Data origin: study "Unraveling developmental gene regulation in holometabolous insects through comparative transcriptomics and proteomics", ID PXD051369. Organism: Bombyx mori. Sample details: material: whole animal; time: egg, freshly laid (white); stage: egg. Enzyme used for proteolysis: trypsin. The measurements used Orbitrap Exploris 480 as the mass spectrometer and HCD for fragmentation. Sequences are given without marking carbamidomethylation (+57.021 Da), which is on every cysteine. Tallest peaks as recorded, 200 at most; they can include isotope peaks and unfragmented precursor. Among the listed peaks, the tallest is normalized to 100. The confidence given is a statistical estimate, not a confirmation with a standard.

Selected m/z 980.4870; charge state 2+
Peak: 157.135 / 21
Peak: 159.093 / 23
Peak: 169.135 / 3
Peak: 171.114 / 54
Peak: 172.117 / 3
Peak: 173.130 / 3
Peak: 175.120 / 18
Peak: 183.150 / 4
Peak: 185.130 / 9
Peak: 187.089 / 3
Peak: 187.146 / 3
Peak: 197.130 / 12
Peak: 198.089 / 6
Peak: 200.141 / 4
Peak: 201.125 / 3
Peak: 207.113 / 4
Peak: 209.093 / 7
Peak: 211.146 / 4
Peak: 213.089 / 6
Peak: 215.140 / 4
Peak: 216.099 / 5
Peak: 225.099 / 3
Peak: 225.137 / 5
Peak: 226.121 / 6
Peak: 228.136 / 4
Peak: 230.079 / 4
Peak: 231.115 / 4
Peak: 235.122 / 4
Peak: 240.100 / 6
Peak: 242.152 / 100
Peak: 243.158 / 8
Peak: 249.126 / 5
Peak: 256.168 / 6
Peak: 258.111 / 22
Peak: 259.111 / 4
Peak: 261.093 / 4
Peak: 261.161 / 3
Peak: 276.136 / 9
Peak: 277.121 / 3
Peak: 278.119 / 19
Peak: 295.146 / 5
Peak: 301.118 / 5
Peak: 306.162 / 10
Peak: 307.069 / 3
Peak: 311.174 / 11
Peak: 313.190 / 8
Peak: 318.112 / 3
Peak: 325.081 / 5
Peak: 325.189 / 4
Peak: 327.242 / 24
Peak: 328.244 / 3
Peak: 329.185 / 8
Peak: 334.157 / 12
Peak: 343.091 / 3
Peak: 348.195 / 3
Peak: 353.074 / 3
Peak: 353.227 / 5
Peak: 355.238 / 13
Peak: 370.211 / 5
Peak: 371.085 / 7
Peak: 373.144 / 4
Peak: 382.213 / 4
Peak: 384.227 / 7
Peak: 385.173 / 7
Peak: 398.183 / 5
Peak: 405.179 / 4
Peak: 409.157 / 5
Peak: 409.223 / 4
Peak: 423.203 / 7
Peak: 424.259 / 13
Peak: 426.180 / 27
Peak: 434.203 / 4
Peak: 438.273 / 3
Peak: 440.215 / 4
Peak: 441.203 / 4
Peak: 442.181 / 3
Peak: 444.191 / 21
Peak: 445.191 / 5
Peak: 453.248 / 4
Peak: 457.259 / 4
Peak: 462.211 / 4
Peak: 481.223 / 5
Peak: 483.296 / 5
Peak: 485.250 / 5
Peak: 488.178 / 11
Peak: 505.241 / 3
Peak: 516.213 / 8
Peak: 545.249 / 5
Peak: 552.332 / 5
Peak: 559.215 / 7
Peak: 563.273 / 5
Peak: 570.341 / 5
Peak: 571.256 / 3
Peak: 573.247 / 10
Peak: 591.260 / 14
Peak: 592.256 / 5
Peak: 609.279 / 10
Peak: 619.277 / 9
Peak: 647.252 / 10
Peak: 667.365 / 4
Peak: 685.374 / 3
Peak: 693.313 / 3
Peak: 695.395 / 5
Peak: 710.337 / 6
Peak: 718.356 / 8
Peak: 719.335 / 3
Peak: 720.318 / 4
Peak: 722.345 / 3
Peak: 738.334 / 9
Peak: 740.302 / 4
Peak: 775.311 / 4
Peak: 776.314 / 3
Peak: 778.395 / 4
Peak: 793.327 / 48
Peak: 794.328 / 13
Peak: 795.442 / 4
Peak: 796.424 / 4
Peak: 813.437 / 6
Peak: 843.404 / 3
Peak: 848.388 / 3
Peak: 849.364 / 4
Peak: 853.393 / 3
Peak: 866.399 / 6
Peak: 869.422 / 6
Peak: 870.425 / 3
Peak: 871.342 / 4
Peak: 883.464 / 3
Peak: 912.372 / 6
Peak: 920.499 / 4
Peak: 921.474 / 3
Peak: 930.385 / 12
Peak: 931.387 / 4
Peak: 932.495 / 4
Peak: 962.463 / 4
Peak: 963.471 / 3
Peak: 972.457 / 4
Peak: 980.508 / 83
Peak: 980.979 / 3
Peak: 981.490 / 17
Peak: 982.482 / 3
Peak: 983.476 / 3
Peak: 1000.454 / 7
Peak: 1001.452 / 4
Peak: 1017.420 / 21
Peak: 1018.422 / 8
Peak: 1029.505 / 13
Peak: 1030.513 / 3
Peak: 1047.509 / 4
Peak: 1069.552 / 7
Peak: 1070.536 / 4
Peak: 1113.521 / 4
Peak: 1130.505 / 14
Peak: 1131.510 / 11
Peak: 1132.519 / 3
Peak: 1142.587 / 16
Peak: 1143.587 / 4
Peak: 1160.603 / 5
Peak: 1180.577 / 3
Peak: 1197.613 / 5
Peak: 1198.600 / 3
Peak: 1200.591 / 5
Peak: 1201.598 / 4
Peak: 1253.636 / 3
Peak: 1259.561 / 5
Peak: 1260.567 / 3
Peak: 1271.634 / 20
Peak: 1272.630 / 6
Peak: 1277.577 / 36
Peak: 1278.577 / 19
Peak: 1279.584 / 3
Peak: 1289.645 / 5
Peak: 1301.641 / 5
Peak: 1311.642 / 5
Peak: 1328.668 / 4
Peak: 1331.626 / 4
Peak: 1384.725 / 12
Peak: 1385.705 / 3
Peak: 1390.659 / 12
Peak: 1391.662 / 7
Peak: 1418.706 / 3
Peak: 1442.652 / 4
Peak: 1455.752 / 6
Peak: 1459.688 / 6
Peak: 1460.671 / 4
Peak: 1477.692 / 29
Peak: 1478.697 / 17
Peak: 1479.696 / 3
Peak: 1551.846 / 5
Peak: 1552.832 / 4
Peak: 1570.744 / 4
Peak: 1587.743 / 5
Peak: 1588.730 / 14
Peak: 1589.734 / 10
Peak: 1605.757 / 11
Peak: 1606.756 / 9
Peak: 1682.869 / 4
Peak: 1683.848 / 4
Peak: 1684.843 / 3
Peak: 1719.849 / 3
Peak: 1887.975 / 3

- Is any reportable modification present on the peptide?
  No, there is none to report.

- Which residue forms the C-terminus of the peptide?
  Q = glutamine.

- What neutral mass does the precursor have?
  Neutral mass: 1958.959 Da; formula: (m/z − 1.00728) × 2.

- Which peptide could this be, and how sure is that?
  VAAIQSIFISHPTGEMMQ
Reliability: 0.90
Other contenders: n/a

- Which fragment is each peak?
  b3 242.152, b2 171.114, y7 793.327, y11 1277.577, y13 1477.692, a4 327.242, y9 1017.420, y2 278.119, y11 isotope 1278.577, y13 isotope 1478.697, y14-NH3 1588.730, y10 1130.505, y7 isotope 794.328, b4 355.238, y8 930.385, y12 1390.659, y14 1605.757, int IQS-H2O 311.174, y10 isotope 1131.510, y14-NH3 isotope 1589.734, y14 isotope 1606.756, y9 isotope 1018.422, b3 isotope 243.158, int IQS 329.185, int PTGEM 516.213, int AIQ 313.190, int AAIQ 384.227, y12 isotope 1391.662, int PTGE 385.173, int SHPT 423.203, int AAI 256.168, y8-H2O 912.372, y13-H2O 1459.688, b5 483.296, y11-H2O 1259.561, y14-H2O 1587.743, y3 409.157, y7-H2O 775.311, y13-NH3 1460.671, y8 isotope 931.387, b16 1682.869, y2-NH3 261.093, y13 2nd isotope 1479.696, y11 2nd isotope 1279.584, b2 isotope 172.117, y11-H2O isotope 1260.567, int SIF 348.195, y10 2nd isotope 1132.519, y7-H2O isotope 776.314, int GEM 318.112, a4 isotope 328.244

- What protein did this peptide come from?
  Vitellogenin (VG, Q27309), residues 705 to 722; it is shared, with other genes numbering 1.

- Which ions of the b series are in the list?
  b2, b3, b4, b5 and b16.